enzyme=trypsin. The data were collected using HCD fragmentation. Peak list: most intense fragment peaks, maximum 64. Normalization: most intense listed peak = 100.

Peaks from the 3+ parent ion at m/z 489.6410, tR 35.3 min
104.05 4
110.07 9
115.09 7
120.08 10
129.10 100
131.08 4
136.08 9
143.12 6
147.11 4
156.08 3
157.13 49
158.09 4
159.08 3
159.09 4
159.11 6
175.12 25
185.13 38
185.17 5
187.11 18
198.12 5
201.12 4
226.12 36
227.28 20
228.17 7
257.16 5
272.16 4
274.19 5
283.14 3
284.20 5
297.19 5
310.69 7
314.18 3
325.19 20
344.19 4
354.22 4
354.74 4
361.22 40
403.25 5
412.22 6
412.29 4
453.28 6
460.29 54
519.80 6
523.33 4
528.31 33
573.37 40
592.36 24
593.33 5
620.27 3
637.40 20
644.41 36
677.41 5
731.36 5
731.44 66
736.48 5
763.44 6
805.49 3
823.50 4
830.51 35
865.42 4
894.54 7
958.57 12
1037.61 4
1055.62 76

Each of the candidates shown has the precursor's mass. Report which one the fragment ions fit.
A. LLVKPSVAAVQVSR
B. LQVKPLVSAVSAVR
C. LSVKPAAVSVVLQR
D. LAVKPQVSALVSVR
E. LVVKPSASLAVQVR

Pick D, LAVKPQVSALVSVR. b and y ions matched: 3 for A, 3 for B, 3 for C, 20 for D and 3 for E.

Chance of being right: 0.99
Ion assignments: {"131.08": "int. SA-CO", "157.13": "a2", "158.09": "y1-NH3", "159.08": "int. SA", "159.11": "int. VS-CO", "175.12": "y1", "185.13": "b2", "187.11": "int. VS", "198.12": "int. PQ-CO", "226.12": "int. PQ", "228.17": "int. VK", "257.16": "y2-NH3", "272.16": "int. SAL", "274.19": "y2", "284.20": "b3", "310.69": "b6-NH3^2+", "325.19": "int. PQV", "344.19": "y3-NH3", "354.22": "int. KPQ", "361.22": "y3", "403.25": "b8-H2O^2+", "412.22": "int. PQVS", "412.29": "b4", "453.28": "int. VKPQ", "460.29": "y4", "519.80": "y10-NH3^2+", "528.31": "y10^2+", "573.37": "y5", "592.36": "y11^2+", "637.40": "b6", "644.41": "y6", "677.41": "y13^2+", "731.44": "y7", "736.48": "b7", "805.49": "b8-H2O", "823.50": "b8", "830.51": "y8", "894.54": "b9", "958.57": "y9", "1037.61": "y10-H2O", "1055.62": "y10"}